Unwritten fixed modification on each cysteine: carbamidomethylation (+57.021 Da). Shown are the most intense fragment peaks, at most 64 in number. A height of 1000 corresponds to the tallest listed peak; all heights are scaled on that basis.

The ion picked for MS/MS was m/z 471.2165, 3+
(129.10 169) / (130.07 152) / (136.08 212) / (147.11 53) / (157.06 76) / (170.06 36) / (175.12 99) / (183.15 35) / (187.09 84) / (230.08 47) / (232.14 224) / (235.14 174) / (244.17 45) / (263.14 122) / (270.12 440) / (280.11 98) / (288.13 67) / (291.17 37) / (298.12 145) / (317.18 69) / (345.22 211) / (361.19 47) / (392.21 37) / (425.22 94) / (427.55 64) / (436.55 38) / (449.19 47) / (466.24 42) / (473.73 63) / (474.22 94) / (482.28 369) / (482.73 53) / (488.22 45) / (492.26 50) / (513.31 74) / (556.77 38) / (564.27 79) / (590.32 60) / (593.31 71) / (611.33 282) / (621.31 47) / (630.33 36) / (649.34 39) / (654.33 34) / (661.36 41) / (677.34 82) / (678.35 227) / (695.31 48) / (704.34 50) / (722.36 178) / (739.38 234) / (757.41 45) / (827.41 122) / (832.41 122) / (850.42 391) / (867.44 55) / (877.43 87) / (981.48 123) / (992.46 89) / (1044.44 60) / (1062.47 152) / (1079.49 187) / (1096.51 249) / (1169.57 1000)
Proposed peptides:
#1 EWDNQQEHLGR, probability 0.99
Calculated monoisotopic mass: 1410.6276 Da
Error: +0.0 ppm
Intensity explained: 39%
Bond coverage: 9 of 10
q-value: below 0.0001
Neutral mass: 1410.628 Da
Interpreted peaks: 175.12 -> y1, 232.14 -> y2, 288.13 -> a2, 298.12 -> b2-H2O, 345.22 -> y3, 361.19 -> y6-H2O²⁺, 425.22 -> y7-H2O²⁺, 482.28 -> y4, 482.73 -> y8-NH3²⁺, 593.31 -> y5-H2O, 611.33 -> y5, 722.36 -> y6-NH3, 739.38 -> y6, 850.42 -> y7-NH3, 867.44 -> y7, 981.48 -> y8, 1079.49 -> y9-NH3, 1096.51 -> y9

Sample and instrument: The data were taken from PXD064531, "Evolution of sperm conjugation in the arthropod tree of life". Conditions of this sample: organism: Cuerna striata; material: spermatostyles (pooled from several males); extract: SDS-PAGE gel slice, in-gel tryptic digest; fraction: gel slice 2. The proteins had been digested by trypsin. For these measurements the instrument was Orbitrap Fusion Lumos.